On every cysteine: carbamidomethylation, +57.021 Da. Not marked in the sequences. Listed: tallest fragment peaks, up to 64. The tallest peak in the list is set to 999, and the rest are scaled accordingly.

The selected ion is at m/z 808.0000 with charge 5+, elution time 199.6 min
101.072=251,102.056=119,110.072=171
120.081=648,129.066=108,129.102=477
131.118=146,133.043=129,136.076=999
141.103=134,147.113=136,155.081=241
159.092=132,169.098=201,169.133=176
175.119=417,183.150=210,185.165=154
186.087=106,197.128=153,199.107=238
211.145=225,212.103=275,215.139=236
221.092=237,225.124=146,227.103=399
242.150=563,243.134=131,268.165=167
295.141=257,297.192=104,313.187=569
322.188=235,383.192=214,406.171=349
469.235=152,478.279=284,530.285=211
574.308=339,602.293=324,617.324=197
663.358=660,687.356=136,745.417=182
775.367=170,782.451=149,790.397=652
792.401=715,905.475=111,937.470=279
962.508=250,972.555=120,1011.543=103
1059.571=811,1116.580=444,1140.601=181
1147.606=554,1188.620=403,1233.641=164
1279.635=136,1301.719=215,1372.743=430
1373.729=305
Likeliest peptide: YGGQPVPNFPSKLQVEPAVDTSGVQCYGPGIEGQGVFR with an M+1 precursor (probable)
PTMs: only the fixed ones | Formula: C180H272N48O56S | Theoretical neutral mass: 4033.9633 Da | Share of listed intensity explained: 43%
Annotated peaks:
175.119  y1 +R
322.188  y2 +F
478.279  y4 +GV
663.358  y6 +GQ
792.401  y7 +E
962.508  y9 +GI
530.285  y10^2 +P
1116.580  y11 +G
1279.635  y12 +Y
221.092  b2 +YG
406.171  b4 +GQ
602.293  b6 +PV
775.367  y7-NH3
212.103  int GPG
268.165  int PAV
313.187  int PSK
383.192  int PAVD
101.072  Imm-Q
102.056  Imm-E
120.081  Imm-F
133.043  Imm-C(cam)
136.076  Imm-Y

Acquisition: The sample was sourced from Homo sapiens. Experimental condition: material: peripheral blood mononuclear cells; treatment: untreated control; extract: cytoplasmic proteins; method: LC-MS/MS, Q Exactive. Enzyme used for proteolysis: trypsin. Fragmentation method: HCD.